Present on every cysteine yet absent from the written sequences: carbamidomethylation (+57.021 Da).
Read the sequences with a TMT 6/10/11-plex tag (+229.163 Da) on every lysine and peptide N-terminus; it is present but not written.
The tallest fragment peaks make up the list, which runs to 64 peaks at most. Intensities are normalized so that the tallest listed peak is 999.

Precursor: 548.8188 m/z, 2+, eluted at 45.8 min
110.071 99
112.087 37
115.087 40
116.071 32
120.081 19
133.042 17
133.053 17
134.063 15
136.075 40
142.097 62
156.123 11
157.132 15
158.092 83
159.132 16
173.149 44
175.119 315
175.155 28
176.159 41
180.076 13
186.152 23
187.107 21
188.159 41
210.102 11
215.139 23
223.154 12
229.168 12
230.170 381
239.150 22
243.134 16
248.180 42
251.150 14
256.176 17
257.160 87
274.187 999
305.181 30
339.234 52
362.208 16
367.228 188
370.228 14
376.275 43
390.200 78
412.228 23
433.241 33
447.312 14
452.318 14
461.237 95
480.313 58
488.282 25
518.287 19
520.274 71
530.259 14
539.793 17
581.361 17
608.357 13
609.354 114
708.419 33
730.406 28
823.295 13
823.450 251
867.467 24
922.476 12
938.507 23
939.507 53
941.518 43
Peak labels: 274.187 = y2 | 230.170 = cleaved tag | 175.119 = y1 | 823.450 = b5 | 367.228 = b1 | 609.354 = b3 | 110.071 = imm. H | 257.160 = y2-NH3 | 158.092 = y1-NH3 | 480.313 = b2 | 339.234 = a1 | 112.087 = imm. R-NH3 | 708.419 = b4 | 730.406 = y6 | 488.282 = y4 | 412.228 = b5++ | 215.139 = LE-CO internal | 256.176 = y2-H2O | 581.361 = a3 | 243.134 = LE internal | 452.318 = a2
ID: HLEVDVR - 99%
Modified residues: only the fixed ones
Chemical formula: C45[13C]4H82N13[15N]O14
Precursor mass error: -0.8 ppm
Matched intensity: 70%
Cleavages seen: 6 of 6
Protein: Inter-alpha-trypsin inhibitor heavy chain 2 (ITIH2, A0AAA9RW75)
Order not fixed by the main ion series: none

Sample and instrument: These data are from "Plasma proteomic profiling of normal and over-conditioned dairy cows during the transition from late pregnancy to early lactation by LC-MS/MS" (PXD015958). Organism: Bos taurus. Experimental condition: strain: Holstein; material: blood plasma. Cleaved with trypsin. MS instrument: Q Exactive Plus.